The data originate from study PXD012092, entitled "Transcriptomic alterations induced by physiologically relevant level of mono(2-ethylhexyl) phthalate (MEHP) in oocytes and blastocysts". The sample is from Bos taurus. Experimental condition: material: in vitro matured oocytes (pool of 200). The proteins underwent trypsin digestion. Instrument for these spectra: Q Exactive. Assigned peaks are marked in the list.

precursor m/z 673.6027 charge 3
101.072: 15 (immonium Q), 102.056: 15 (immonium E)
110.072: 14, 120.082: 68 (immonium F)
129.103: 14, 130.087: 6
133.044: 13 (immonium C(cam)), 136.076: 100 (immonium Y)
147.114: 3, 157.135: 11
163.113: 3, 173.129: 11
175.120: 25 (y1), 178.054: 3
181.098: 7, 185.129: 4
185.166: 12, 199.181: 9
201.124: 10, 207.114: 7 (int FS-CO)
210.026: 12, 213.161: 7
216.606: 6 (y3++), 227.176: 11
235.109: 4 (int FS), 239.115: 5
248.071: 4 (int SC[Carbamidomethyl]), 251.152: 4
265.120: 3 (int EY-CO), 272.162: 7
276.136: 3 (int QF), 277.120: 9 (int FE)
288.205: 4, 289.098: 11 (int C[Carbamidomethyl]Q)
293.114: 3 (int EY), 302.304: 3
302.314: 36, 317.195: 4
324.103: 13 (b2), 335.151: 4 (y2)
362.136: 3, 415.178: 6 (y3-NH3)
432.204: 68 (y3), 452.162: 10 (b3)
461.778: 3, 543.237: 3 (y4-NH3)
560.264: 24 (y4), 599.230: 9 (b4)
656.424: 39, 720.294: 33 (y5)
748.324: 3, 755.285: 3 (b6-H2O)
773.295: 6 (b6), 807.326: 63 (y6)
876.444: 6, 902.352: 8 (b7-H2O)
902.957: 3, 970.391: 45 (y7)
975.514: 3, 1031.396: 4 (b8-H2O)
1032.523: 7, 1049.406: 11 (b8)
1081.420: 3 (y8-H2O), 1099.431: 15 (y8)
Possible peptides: {"YC[Carbamidomethyl]QFSSFEYSC[Carbamidomethyl]QPC[Carbamidomethyl]R": "near certain"}
PTMs: carbamidomethylation on C2, carbamidomethylation on C11 and carbamidomethylation on C14
Elemental formula: C86H119N23O28S3
Intensity explained: 69%
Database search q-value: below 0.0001
Protein match: Dickkopf-related protein 3 (DKK3, F6PSM0)
Location: 267-281